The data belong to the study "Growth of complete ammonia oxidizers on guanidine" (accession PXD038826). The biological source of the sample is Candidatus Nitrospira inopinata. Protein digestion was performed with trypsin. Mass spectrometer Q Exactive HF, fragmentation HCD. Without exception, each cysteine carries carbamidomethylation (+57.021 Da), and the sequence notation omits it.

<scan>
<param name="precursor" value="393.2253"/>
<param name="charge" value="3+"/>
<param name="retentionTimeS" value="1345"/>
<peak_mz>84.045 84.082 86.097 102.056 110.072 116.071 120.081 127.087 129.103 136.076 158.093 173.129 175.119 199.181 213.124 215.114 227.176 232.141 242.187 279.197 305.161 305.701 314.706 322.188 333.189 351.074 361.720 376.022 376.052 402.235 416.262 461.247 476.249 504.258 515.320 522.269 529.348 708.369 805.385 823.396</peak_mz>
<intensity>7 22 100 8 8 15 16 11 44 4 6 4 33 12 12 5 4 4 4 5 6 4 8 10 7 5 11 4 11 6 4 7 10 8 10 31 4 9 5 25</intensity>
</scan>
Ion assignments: 84.05 (imm(E-H2O)), 84.08 (imm(K-NH3)), 86.10 (imm(L/I)), 102.06 (imm(E)), 120.08 (imm(F)), 158.09 (y1-NH3), 175.12 (y1), 199.18 (a2), 227.18 (b2), 242.19 (int(LK)), 305.16 (y2-NH3), 322.19 (y2), 476.25 (y8++), 504.26 (y4-H2O), 522.27 (y4), 708.37 (y6), 805.39 (y7-H2O), 823.40 (y7)
Candidate: ILKDSVEAFR
Est. probability: 0.99
Elemental formula: C53H88N14O16 | Share of listed intensity explained: 62% | Cleavages seen: 6 of 9 | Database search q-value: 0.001 | Protein: aldehyde dehydrogenase (NAD(+)) (NITINOP_2690, A0A0S4KWV5) | Neutral mass: 1176.654 Da | Order not fixed by the main ion series: S5-V6, E7-A8